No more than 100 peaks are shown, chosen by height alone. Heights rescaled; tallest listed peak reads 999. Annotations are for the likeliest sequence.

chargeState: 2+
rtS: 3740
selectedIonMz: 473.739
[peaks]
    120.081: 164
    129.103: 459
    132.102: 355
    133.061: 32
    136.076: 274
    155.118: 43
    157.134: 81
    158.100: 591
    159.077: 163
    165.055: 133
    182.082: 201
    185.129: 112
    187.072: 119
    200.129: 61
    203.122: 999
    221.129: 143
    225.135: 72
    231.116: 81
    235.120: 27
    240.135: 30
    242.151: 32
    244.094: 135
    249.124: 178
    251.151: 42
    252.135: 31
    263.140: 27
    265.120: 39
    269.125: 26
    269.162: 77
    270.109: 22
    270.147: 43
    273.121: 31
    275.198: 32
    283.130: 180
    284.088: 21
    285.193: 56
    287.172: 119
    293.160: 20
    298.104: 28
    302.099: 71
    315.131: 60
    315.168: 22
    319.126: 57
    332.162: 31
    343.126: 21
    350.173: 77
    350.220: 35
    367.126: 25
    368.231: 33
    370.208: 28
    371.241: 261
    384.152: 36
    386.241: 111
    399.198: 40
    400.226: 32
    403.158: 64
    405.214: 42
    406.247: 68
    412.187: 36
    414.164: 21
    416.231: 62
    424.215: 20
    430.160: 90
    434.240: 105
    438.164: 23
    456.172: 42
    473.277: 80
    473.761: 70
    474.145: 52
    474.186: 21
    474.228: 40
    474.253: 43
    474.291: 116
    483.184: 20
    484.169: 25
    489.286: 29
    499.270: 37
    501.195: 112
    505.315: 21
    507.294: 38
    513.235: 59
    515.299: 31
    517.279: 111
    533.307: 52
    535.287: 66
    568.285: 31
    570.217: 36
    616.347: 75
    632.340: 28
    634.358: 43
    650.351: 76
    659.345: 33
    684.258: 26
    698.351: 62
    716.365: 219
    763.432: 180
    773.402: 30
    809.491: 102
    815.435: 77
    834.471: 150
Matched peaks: y1 at 182.082 | y2 at 283.130 | y5 at 659.345 | y6 at 716.365 | y7 at 815.435 | b2 at 231.116 | b4 at 416.231 | b5 at 517.279 | y2-H2O at 265.120 | y3-H2O at 412.187 | y4-H2O at 513.235 | y6-H2O at 698.351 | y6-NH3²⁺ at 350.173 | b5-H2O at 499.270 | a2 at 203.122 | a5 at 489.286 | int. GKT-H2O at 269.162 | int. VGK at 285.193 | int. GKT at 287.172 | int. VGKT at 386.241 | int. GKTF at 434.240 | imm. F at 120.081 | imm. Y at 136.076
Leading candidate: MVGKTFTY (confident, 99%)
Modified residues: none
Monoisotopic mass: 945.4630 Da
Intensity explained: 36%
Cleavages seen: 7 of 7
Species: Homo sapiens
Order not shown by the fragments: none

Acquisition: Material from Homo sapiens was analysed. The sample: material: lung tumor tissue; clinical group: non-small cell lung carcinoma; extract: MHC class I immunoprecipitation (W6/32), eluted peptides. Note that the peptides were measured with no protease digestion. Acquired on orbitrap.